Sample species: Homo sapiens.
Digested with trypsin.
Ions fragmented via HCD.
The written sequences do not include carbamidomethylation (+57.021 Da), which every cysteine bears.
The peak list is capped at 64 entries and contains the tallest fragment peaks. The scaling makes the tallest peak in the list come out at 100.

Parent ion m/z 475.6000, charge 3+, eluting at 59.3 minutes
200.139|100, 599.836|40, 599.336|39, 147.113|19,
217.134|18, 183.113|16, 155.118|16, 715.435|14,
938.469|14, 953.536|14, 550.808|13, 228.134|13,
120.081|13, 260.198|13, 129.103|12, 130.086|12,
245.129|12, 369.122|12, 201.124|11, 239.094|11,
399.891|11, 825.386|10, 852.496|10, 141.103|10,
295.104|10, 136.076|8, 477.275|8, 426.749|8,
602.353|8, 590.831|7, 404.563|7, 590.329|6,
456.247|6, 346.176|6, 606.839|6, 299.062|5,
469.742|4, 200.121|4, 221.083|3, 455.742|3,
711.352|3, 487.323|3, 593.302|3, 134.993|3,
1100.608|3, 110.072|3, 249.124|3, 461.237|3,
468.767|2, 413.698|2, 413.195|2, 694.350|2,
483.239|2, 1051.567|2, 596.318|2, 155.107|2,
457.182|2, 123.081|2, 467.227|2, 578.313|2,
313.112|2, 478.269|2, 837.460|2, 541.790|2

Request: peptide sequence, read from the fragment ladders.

Precursor record: m/z 475.6000 | charge 3+ | neutral mass 1423.778 Da.

y series, C-terminal end first, starting from the mass of water plus a proton (19.018):
y1 147.113: +128.095 = K
y2 260.198: +113.085 = L/I
y4 487.323: +227.125 = a gap that may be A + R, or L/I + N, or Q + V (this step gives no order)
y5 602.353: +115.030 = D
y6 715.435: +113.082 = L/I
y7 852.496: +137.061 = H
y8 953.536: +101.040 = T
y9 1100.608: +147.072 = F
End of the y ladder to MH+: 324.18 = a gap, left open

Take a proton (1.007) as the start and read the b series from the N-terminus:
b2 228.134: +227.127 = a gap that may be A + R, or L/I + N, or Q + V (this step gives no order)
b ion 938.469: +710.335 = a gap, left open

Between the cleavages of b 228.134 and y 1100.608, by the precursor mass: 97.05 = P

These steps get as far as [227.127]PFTHLD[227.125]LK, leaving the gaps open. Read L as L or I.

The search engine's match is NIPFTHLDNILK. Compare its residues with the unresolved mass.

227.127: NI, 227.127 by calculation
227.125: NI, 227.127 by calculation
Total: 1423.782 Da calculated, 1423.778 Da from the precursor.

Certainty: 0.99
Fragment annotation:
imm(H): 110.072
imm(F): 120.081
y1-H2O: 129.103
y1-NH3: 130.086
y1: 147.113
a2: 200.139
int PF-CO: 217.134
b2: 228.134
int PF: 245.129
int FT: 249.124
y2: 260.198
int PFT: 346.176
y10+++: 399.891
y7++: 426.749
int LDNI: 456.247
int THLD: 467.227
y8-NH3++: 468.767
b8++: 469.742
y8++: 477.275
y4: 487.323
y9++: 550.808
y10-H2O++: 590.329
y10-NH3++: 590.831
int PFTHL: 596.318
y10++: 599.336
y10++ iso1: 599.836
y5: 602.353
y6: 715.435
y7: 852.496
b8: 938.469
y8: 953.536
y9: 1100.608